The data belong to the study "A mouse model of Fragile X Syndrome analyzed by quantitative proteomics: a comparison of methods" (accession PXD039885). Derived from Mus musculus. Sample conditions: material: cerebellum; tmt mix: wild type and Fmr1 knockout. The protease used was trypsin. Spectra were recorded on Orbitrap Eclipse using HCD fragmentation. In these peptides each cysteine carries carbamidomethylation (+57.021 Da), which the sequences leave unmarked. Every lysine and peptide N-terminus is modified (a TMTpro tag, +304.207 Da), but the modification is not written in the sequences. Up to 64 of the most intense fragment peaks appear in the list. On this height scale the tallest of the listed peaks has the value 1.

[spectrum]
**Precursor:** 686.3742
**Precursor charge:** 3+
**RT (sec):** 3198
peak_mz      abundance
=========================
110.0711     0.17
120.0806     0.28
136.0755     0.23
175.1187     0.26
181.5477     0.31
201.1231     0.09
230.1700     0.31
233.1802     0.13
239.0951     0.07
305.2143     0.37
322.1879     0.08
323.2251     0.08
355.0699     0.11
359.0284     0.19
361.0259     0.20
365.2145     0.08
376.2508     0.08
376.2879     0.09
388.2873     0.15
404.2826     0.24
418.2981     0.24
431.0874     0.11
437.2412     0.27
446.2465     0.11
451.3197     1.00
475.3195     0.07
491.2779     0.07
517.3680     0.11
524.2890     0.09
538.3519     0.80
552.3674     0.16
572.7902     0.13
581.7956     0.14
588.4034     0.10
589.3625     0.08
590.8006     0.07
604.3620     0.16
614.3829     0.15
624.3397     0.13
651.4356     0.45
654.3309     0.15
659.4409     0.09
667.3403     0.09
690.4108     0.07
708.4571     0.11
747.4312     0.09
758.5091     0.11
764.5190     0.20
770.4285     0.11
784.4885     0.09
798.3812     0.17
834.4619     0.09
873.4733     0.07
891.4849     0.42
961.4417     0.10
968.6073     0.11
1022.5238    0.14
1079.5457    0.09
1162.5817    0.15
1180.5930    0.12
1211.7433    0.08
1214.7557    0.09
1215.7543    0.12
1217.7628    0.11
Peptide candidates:
1. TGGM[Oxidation]MYFGLAGVTK | 95%
Intensity explained: 27%; Bond coverage: 7 of 13; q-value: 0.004; From protein: Disco-interacting protein 2 homolog B (Dip2b, Q3UH60); Location: 756-769; Observed mass: 2056.101 Da; Stretches of unproven order: T1-M4, F7-A10
Explained peaks:
120.08  immonium F
136.08  immonium Y
305.21  intact tag
451.32  y1
552.37  y2
651.44  y3
667.34  b4
708.46  y4
798.38  b5
961.44  b6